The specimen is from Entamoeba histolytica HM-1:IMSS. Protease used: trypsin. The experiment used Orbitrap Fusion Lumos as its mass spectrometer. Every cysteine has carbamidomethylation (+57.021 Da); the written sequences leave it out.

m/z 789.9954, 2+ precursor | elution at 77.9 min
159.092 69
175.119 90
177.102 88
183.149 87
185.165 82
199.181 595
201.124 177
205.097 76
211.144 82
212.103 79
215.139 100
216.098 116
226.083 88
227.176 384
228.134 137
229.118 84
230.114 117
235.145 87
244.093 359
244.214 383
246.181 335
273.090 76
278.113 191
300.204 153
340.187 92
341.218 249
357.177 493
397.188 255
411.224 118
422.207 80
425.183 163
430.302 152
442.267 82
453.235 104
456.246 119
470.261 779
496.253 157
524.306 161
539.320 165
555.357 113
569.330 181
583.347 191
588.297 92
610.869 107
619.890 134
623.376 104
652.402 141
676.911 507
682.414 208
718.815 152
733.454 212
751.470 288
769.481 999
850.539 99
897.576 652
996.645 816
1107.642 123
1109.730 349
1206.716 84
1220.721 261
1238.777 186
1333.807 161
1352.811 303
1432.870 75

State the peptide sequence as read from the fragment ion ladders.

The precursor at m/z 789.9954, charge 2+, has a neutral mass of 1577.976 Da.

y ladder from the C-terminus, baseline water + proton = 19.018:
y2 246.181: +227.163 = a gap consistent with K + V
y4 430.302: +184.121 = a gap consistent with A + L/I
y 769.481: +339.179 = a gap that this step does not resolve
y 897.576: +128.095 = K
y 996.645: +99.069 = V
y 1109.730: +113.085 = L/I
y 1238.777: +129.047 = E
y 1352.811: +114.034 = N
Difference between MH+ and the last y ion: 226.17 = perhaps L/I + L/I

The b ladder begins at 1.007 (a proton) and is read from the N-terminus:
b2 227.176: +226.169 = perhaps L/I + L/I
b3 341.218: +114.042 = N
b4 470.261: +129.043 = E
b5 583.347: +113.086 = L/I
b6 682.414: +99.067 = V
b 1220.721: +538.307 = a gap that this step does not resolve
b 1333.807: +113.086 = L/I
b 1432.870: +99.063 = V
Gap from the last b ion to MH+ - H2O: 128.10 = K

From b 1220.721, y 430.302 and the neutral mass: 71.03 = A

Together the steps give {226.169}NELVK{339.179}ALVK, with each open stretch written as its mass. Leu and Ile weigh the same, so both are written L.

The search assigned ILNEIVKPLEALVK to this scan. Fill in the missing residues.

IL accounts for the 226.169 gap (calc. 226.168).
PLE accounts for the 339.179 gap (calc. 339.179).
Calculated mass 1577.976 Da; observed 1577.976 Da.

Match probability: 99%
Peak labels: 246.181 y2 | 430.302 y4 | 769.481 y7 | 897.576 y8 | 996.645 y9 | 1109.730 y10 | 1238.777 y11 | 619.890 y11^2+ | 1352.811 y12 | 676.911 y12^2+ | 733.454 y13^2+ | 227.176 b2 | 341.218 b3 | 470.261 b4 | 583.347 b5 | 682.414 b6 | 1220.721 b11 | 610.869 b11^2+ | 1333.807 b12 | 1432.870 b13 | 751.470 y7-H2O | 453.235 b4-NH3 | 199.181 a2 | 442.267 a4 | 183.149 int(PL-CO) | 211.144 int(PL) | 216.098 int(NE-CO) | 226.083 int(NE-H2O) | 228.134 int(LN) | 244.093 int(NE) | 340.187 int(PLE) | 357.177 int(LNE) | 411.224 int(PLEA) | 456.246 int(NEIV) | 524.306 int(PLEAL) | 623.376 int(PLEALV)